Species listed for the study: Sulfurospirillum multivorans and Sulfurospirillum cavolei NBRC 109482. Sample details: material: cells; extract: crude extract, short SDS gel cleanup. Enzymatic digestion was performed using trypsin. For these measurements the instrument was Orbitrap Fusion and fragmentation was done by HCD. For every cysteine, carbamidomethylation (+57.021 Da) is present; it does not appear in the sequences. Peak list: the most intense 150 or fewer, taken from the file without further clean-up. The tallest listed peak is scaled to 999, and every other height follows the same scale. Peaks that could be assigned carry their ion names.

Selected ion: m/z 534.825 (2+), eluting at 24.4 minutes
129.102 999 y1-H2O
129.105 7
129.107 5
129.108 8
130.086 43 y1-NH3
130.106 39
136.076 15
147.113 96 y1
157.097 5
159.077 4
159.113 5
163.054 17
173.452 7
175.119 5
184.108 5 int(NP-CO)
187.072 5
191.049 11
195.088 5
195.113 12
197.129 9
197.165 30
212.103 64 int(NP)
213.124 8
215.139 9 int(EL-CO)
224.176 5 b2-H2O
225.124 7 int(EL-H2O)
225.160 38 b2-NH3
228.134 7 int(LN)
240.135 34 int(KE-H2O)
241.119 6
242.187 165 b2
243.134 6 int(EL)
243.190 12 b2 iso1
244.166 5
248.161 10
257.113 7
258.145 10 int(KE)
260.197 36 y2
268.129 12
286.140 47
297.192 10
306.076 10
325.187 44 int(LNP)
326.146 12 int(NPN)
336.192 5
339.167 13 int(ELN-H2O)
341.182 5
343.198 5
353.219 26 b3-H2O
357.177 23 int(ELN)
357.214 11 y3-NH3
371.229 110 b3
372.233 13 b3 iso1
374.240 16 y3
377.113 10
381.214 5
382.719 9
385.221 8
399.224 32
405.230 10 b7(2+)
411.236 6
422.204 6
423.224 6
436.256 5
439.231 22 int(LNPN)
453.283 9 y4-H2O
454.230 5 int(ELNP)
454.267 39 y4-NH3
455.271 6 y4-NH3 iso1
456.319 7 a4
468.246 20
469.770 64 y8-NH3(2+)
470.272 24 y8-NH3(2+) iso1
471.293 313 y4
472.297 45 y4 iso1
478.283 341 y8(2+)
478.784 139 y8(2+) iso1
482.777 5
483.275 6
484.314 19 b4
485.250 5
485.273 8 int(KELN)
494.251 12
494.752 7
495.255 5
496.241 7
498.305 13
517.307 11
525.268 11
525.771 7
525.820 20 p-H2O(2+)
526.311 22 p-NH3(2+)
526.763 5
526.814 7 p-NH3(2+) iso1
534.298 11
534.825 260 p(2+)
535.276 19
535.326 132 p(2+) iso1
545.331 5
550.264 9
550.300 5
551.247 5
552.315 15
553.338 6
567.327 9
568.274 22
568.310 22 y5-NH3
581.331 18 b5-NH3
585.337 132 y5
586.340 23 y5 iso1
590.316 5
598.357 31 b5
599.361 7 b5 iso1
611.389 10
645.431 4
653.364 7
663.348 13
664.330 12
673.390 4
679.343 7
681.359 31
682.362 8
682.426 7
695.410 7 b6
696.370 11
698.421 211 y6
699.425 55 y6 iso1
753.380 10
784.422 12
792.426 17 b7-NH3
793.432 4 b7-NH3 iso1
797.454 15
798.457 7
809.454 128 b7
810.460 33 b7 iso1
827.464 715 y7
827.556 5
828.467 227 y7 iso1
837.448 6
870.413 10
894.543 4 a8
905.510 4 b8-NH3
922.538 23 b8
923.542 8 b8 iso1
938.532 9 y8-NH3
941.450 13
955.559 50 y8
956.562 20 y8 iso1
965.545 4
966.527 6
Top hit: LKELNPNIK (almost certain)
PTMs: none; Calculated mass: 1067.6339 Da; Intensity explained: 86%; Cleavages seen: 8 of 8; Organism: Sulfurospirillum multivorans; Observed mass: 1067.635 Da